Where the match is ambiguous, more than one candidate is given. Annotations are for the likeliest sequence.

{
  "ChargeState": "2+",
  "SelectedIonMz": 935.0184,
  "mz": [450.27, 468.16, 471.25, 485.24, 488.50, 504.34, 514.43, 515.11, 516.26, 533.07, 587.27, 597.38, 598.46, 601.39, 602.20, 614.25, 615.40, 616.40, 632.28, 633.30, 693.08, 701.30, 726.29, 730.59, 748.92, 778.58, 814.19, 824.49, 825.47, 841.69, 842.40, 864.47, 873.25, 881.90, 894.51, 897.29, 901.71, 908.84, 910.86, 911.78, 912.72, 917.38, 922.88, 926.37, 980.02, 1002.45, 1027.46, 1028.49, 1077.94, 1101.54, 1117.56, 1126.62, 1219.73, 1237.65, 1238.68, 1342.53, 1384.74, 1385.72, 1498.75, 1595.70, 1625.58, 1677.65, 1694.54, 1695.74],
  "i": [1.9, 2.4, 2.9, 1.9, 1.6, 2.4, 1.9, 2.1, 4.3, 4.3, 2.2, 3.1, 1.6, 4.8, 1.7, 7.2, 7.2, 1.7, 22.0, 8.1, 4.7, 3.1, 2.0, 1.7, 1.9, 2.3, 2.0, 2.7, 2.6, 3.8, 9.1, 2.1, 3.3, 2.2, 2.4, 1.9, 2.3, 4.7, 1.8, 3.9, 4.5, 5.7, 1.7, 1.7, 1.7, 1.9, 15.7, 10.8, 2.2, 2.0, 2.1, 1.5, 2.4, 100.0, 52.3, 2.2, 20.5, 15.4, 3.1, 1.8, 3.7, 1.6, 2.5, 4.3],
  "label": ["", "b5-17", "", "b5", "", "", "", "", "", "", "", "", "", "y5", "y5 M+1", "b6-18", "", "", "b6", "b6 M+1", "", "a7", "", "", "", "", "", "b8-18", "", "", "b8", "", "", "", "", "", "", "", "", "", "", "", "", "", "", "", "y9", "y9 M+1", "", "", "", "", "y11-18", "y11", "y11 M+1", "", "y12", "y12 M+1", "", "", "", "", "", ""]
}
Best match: VSGQLFPLSPLEQQAVR [0.99]
Modifications: none
Precursor mass error: +3.6 ppm
Matched intensity: 69%
Bond coverage: 4 of 16
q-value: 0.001
Measured neutral mass: 1868.022 Da

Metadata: Sample origin: Oryza sativa. Sample details: material: undifferentiated cultured cells; extract: tryptic digest; fraction: IEF fraction 4. Protease used: trypsin. MS used: LTQ Orbitrap. The fragment scans are low resolution (about ±0.5 m/z).